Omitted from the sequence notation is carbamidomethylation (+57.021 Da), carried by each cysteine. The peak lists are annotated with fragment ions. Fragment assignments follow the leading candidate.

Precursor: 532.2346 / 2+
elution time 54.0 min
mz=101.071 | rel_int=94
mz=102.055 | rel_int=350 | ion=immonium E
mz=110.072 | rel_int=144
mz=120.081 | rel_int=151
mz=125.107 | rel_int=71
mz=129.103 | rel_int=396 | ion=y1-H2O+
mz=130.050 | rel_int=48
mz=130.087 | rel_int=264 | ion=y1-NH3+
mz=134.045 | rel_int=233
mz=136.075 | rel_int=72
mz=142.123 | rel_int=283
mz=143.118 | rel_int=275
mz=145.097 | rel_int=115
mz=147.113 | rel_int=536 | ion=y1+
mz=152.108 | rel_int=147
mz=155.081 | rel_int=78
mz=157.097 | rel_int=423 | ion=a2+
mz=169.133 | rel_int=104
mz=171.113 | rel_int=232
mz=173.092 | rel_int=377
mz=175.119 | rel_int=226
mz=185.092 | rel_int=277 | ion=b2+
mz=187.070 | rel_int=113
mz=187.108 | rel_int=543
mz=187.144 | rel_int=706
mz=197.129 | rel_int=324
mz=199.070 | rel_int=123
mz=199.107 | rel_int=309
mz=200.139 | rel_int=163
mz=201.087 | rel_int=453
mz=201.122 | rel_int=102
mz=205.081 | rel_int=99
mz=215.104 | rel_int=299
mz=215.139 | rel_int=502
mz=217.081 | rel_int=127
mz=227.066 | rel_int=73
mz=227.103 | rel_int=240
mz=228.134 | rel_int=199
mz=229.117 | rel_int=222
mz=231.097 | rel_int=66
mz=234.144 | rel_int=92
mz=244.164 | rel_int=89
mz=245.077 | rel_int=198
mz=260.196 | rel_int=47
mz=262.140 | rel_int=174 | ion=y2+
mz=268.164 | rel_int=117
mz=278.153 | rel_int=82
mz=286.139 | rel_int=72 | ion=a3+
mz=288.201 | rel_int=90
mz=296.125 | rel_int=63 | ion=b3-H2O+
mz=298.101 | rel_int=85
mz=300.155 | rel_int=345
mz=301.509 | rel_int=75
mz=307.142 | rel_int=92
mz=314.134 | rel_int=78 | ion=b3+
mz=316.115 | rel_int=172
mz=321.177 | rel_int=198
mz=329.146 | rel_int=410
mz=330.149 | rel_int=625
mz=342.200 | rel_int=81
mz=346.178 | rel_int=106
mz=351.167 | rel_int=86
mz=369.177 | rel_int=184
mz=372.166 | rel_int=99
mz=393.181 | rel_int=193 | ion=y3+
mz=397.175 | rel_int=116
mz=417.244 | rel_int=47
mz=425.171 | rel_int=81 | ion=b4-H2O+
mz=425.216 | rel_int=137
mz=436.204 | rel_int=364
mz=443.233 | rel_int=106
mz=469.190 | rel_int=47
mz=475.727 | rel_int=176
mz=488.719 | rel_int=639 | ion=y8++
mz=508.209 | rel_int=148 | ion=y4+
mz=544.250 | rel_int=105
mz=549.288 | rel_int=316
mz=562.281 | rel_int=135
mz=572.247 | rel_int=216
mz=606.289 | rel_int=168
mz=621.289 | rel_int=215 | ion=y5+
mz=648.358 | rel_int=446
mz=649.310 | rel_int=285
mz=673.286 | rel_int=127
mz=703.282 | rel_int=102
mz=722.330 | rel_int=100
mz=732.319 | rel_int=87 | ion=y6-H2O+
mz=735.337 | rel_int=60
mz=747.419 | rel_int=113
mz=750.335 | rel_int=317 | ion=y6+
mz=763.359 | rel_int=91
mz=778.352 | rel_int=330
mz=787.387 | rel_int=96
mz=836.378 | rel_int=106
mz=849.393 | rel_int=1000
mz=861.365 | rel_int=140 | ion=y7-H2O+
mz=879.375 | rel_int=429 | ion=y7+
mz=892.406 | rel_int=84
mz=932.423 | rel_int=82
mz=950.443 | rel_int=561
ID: SPEELDMDK - confident, 99%
Mods: none
Explained intensity: 23%
Backbone bonds with an ion: 8 of 8
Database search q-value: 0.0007
Source protein: Zinc finger protein 704 (ZNF704, A0A8V0XJZ7)
Protein's organism: Gallus gallus
Observed mass: 1062.455 Da

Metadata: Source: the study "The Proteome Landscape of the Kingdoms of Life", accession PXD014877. Conditions of this sample: organism: Gallus gallus; fraction: high-pH fraction 7. Digestion was done with trypsin. Instrument and fragmentation method: Q Exactive, HCD.